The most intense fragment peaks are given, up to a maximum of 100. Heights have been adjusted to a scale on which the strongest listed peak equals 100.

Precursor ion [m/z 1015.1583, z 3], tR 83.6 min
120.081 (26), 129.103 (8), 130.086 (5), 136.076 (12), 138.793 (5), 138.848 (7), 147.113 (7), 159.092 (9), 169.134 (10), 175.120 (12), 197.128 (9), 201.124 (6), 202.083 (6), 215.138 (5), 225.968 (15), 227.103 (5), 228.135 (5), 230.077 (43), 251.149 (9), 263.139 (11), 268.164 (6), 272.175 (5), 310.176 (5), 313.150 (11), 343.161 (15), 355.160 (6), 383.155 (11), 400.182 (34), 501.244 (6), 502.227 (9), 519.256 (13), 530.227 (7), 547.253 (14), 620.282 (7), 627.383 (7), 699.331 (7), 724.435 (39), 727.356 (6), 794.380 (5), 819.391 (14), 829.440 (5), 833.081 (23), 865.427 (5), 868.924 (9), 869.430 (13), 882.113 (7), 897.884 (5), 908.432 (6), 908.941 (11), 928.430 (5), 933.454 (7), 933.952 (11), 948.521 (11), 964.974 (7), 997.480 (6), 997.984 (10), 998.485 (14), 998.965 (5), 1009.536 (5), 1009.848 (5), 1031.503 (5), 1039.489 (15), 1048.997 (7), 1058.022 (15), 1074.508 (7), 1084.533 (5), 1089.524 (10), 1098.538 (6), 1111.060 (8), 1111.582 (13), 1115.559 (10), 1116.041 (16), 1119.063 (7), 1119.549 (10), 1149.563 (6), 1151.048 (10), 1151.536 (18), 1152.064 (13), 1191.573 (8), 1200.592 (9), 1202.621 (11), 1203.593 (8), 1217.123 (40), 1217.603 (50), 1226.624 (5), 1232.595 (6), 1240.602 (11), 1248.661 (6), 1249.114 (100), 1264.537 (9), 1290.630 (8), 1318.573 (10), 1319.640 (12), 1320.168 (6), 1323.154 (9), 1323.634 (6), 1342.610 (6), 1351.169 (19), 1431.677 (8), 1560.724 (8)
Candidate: DNLGFPVADWLFSM(ox)WHYSHPPLLER
Chance of being right: 0.99
Molecular formula: C144H199N35O37S
Theoretical neutral mass: 3042.4487 Da
Error: +1.4 ppm
Backbone bonds with an ion: 15 of 24
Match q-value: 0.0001
Neutral mass: 3042.453 Da
Peak annotations: 120.08 (F immonium), 136.08 (Y immonium), 159.09 (W immonium), 175.12 (y1), 202.08 (a2), 230.08 (b2), 268.16 (internal PVA), 343.16 (b3), 383.16 (b4-NH3), 400.18 (b4), 519.26 (a5), 530.23 (b5-NH3), 547.25 (b5), 627.38 (y5), 724.44 (y6), 908.43 (y14 2+), 908.94 (y14 2+ M+1), 948.52 (y8), 964.97 (y15 2+), 1049.00 (y16-H2O 2+), 1058.02 (y16 2+), 1111.58 (y9), 1151.05 (y18 2+), 1191.57 (y19-H2O 2+), 1200.59 (y19 2+), 1240.60 (y20-NH3 2+), 1248.66 (y10), 1249.11 (y20 2+), 1351.17 (y22 2+)

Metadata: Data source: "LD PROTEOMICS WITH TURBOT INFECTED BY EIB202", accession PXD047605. The sample was obtained from Scophthalmus maximus. Conditions of this sample: material: liver lipid droplets; time: 48 hours post-injection; treatment: PBS injection (control). The peptides come from proteins digested with trypsin. Fragment spectra were generated by HCD and measured on Q Exactive HF.